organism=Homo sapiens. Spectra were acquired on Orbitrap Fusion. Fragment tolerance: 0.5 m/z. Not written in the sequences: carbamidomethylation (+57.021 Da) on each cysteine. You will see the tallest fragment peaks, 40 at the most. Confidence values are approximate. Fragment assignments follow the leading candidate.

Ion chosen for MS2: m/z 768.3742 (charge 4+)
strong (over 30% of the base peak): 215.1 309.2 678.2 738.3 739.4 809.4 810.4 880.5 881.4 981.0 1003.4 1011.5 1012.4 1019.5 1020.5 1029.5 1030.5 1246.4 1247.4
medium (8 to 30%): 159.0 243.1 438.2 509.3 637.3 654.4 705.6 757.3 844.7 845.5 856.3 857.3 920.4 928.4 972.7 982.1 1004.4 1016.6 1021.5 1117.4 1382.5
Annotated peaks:
b2: 159.0
y3: 309.2
y4: 438.2
y5: 509.3
y6: 637.3
b17^3: 654.4
y7: 738.3
y7 iso1: 739.4
b7: 757.3
y8: 809.4
y8 iso1: 810.4
y16^2: 844.7
b8: 856.3
y9: 880.5
y9 iso1: 881.4
b17^2: 981.0
b9: 1003.4
b9 iso1: 1004.4
y10: 1011.5
y10 iso1: 1012.4
b18^2: 1030.5
b10: 1117.4
b11: 1246.4
b11 iso1: 1247.4
b12: 1382.5
First choice: SADSDR[Label:13C(6)15N(4)]DVFNEK[Label:13C(6)15N(2)]PSK[Label:13C(6)15N(2)]EEVMAATQAEGPK[Label:13C(6)15N(2)]
P(correct): 0.99
Molecular formula: C102[13C]24H202N26[15N]10O49S | Calculated mass: 3069.4651 Da | Precursor mass error: +0.9 ppm | Explained intensity: 66% | Backbone bonds with an ion: 16 of 27 | Protein: Peptidylprolyl isomerase domain and WD repeat-containing protein 1 (PPWD1, Q96BP3) | Location: 461-488 | Protein's organism: Homo sapiens | Order not fixed by the main ion series: S1-A2, D3-D7, P13-E17, G26-K28